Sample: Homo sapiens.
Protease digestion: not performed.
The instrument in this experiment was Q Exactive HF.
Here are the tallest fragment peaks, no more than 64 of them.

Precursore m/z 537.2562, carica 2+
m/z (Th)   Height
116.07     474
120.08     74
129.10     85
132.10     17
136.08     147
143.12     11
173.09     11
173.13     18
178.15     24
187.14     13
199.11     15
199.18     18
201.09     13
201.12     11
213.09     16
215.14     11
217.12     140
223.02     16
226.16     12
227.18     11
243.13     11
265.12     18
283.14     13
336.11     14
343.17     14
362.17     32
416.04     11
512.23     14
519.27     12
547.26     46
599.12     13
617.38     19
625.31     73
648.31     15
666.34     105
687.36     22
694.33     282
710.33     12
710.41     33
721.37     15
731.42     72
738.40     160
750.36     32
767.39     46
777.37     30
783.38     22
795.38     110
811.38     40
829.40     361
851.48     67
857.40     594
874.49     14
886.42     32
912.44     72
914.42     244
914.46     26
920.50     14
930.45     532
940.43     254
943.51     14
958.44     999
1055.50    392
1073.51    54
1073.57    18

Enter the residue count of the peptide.
9 residues.

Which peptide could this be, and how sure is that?
- GERGFFYTP (confidence 99%)

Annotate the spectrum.
b8: 958.44
b7: 857.40
a8: 930.45
y1: 116.07
a7: 829.40
b6: 694.33
b8-H2O: 940.43
Y immonium: 136.08
y2: 217.12
a6: 666.34
F immonium: 120.08
precursor: 1073.51
b5: 547.26
y3-H2O: 362.17
int. YT: 265.12
y2-H2O: 199.11
b3: 343.17
a5: 519.27

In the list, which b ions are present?
b3, b5, b6, b7 and b8.

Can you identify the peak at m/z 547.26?
That's b5 at m/z 547.26, in other words the first 5 residues (GERGF), charge 1+.

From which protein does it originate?
Insulin, isoform 2 (INS-IGF2, F8WCM5), residues 44 to 52 (not unique: other genes encoding it, 1).

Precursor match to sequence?
m/z (calc) = 537.2562; error = 0.0 ppm.